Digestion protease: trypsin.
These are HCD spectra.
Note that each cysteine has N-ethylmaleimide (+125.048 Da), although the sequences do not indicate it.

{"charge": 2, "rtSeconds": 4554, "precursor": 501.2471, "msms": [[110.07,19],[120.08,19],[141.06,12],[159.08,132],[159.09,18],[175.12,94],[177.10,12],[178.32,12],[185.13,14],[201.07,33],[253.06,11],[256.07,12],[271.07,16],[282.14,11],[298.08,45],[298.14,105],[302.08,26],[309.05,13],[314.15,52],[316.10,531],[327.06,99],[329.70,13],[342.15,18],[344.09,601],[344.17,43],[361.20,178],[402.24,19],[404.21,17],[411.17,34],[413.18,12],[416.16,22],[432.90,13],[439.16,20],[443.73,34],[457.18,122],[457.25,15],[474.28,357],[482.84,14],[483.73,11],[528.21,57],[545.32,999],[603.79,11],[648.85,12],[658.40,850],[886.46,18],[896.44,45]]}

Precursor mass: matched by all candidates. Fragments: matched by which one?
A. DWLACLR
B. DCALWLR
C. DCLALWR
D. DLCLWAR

C; DCLALWR. Count of matched b and y ions: 3 for A, 8 for B, 11 for C and 5 for D.

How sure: high, 99%
Peak annotations: 159.09 [imm(W)] | 175.12 [y1] | 185.13 [LA internal] | 314.15 [CL-CO internal] | 316.10 [a2] | 329.70 [y5^2] | 342.15 [CL internal] | 344.09 [b2] | 344.17 [y2-NH3] | 361.20 [y2] | 413.18 [CLA internal] | 439.16 [b3-H2O] | 443.73 [y6^2] | 457.18 [b3] | 457.25 [y3-NH3] | 474.28 [y3] | 528.21 [b4] | 545.32 [y4] | 658.40 [y5] | 886.46 [y6]